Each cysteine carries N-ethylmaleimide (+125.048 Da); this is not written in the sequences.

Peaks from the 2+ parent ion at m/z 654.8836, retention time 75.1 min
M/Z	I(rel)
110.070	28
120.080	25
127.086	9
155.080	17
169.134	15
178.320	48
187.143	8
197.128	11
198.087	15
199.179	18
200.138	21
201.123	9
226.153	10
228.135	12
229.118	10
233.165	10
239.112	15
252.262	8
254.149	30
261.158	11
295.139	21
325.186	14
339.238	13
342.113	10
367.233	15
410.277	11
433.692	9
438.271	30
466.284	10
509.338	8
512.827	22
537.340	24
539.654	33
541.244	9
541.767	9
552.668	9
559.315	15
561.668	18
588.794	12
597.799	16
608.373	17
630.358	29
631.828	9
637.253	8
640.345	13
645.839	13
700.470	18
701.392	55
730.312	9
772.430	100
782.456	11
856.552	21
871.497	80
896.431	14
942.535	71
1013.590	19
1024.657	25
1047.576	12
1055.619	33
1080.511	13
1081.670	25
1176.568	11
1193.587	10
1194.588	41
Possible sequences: {"GPVLAVAAAAAELR": 0.99}
Formula: C58H101N17O17 | Monoisotopic mass: 1307.7561 Da | Precursor error: -2.7 ppm | Backbone bonds with an ion: 8 of 13
Annotated peaks:
y5 559.315
y6 630.358
y7 701.392
y8 772.430
y9 871.497
y10 942.535
y11 1055.619
b2 155.080
b3 254.149
b4 367.233
b5 438.271
b6 537.340
b7 608.373
a2 127.086
a3 226.153
a4 339.238
a5 410.277
internal-PV-CO 169.134
internal-PV 197.128

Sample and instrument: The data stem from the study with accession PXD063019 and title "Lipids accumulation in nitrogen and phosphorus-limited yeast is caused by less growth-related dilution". Organisms in this study: Yarrowia lipolytica and Rhodotorula toruloides. Recorded for this sample: strain: IFO0880; material: cells; method: label-free data-dependent acquisition, Orbitrap Fusion Lumos. Digestion: trypsin. Spectra were acquired by HCD fragmentation.